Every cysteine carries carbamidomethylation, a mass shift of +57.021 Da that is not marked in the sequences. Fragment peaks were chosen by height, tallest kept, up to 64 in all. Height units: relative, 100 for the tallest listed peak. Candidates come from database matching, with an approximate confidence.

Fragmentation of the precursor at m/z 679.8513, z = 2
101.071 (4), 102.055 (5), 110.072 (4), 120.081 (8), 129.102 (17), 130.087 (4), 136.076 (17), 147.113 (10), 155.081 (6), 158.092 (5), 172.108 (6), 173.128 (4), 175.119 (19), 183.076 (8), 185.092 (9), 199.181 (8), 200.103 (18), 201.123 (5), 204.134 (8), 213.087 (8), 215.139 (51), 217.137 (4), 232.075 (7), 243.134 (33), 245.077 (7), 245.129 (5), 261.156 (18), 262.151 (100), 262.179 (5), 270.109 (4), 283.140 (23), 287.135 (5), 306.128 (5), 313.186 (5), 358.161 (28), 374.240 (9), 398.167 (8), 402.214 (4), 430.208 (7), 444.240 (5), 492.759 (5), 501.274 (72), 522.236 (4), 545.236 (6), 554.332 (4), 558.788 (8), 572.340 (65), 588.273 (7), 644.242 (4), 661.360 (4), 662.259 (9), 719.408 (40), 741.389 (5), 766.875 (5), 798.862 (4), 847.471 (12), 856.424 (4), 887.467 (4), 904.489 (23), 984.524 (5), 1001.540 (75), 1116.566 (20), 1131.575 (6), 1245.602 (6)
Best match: IEDPGQFPTLGGK (99%)
Modified residues: none | Calculated monoisotopic mass: 1357.6878 Da | Error: +0.2 ppm | Bond coverage: 11 of 12
Ions assigned:
101.071 4 imm. Q
102.055 5 imm. E
110.072 4 ?
120.081 8 imm. F
129.102 17 y1-H2O
130.087 4 y1-NH3
136.076 17 ?
147.113 10 y1
155.081 6 int. PG
158.092 5 ?
172.108 6 ?
173.128 4 ?
175.119 19 ?
183.076 8 ?
185.092 9 int. DP-CO
199.181 8 ?
200.103 18 ?
201.123 5 ?
204.134 8 y2
213.087 8 int. DP
215.139 51 a2
217.137 4 ?
232.075 7 ?
243.134 33 b2
245.077 7 int. ED
245.129 5 int. FP
261.156 18 y3
262.151 100 ?
262.179 5 ?
270.109 4 int. DPG
283.140 23 int. PGQ
287.135 5 ?
306.128 5 ?
313.186 5 ?
358.161 28 b3
374.240 9 y4
398.167 8 int. DPGQ
402.214 4 ?
430.208 7 int. PGQF
444.240 5 ?
492.759 5 y10-NH3^2
501.274 72 y10^2
522.236 4 ?
545.236 6 ?
554.332 4 y6-H2O
558.788 8 y11^2
572.340 65 y6
588.273 7 ?
644.242 4 ?
661.360 4 ?
662.259 9 ?
719.408 40 y7
741.389 5 ?
766.875 5 ?
798.862 4 ?
847.471 12 y8
856.424 4 ?
887.467 4 y9-NH3
904.489 23 y9
984.524 5 y10-NH3
1001.540 75 y10
1116.566 20 y11
1131.575 6 ?
1245.602 6 y12

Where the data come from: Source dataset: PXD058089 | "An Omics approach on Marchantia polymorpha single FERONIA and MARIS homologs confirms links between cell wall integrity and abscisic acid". The sample under study is from Marchantia polymorpha. The sample: run type: fraction series; material: thallus with rhizoids; pooled conditions: Tak-1, Tak-2, Mpfer-1, Mpmri-1; extract: strong cation exchange fractionation; fraction: SCX fraction 7. Protein digestion was performed with trypsin. Acquired on Q Exactive Plus with HCD.